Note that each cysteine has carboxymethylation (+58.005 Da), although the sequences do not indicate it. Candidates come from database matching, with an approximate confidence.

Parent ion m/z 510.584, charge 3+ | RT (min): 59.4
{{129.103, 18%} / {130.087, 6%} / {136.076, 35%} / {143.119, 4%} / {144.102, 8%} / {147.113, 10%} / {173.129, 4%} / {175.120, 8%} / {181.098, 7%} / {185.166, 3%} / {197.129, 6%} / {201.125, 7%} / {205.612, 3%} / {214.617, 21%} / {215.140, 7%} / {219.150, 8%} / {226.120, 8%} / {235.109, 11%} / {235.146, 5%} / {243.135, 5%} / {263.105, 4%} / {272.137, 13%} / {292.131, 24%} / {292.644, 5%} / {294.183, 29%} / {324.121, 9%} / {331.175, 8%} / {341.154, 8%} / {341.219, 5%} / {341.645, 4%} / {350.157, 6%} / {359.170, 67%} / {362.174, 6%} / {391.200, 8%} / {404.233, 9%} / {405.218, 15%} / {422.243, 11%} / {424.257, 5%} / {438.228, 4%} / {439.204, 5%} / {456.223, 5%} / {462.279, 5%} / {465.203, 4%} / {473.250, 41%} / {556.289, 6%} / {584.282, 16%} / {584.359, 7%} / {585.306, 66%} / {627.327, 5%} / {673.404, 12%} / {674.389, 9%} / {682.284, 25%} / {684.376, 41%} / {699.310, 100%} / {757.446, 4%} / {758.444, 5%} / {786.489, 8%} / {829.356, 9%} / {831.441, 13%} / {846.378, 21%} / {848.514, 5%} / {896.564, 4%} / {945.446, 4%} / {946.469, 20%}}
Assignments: 129.103 -> y1-H2O; 130.087 -> y1-NH3; 136.076 -> immonium Y; 147.113 -> y1; 226.120 -> int. PQ; 235.109 -> int. DF-CO; 263.105 -> int. DF; 272.137 -> b2; 292.131 -> int. YQ; 292.644 -> b5^2; 294.183 -> y2; 331.175 -> a3; 341.154 -> b3-H2O; 341.645 -> b6-NH3^2; 350.157 -> b6^2; 359.170 -> b3; 362.174 -> int. DFV; 391.200 -> y9^3; 404.233 -> y3-H2O; 405.218 -> y3-NH3; 422.243 -> y3; 456.223 -> b4; 556.289 -> a5; 584.282 -> b5; 585.306 -> y4; 682.284 -> b6-NH3; 684.376 -> y5; 699.310 -> b6; 829.356 -> b7-NH3; 831.441 -> y6; 846.378 -> b7; 945.446 -> b8; 946.469 -> y7
Sequence: RDSPQDFVYQFK, 99%
Intensity explained: 73%
Bond coverage: 10 of 11
Measured neutral mass: 1528.730 Da

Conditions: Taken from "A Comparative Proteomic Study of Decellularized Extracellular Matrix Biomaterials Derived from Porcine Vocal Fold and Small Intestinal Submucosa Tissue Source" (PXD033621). The sample was prepared from Sus scrofa. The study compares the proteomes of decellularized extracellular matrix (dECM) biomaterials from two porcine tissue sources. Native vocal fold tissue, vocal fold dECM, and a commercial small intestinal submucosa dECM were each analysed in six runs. Recorded for this sample: material: vocal fold; treatment: decellularized. Proteolytic enzyme: trypsin. Run on Orbitrap Fusion.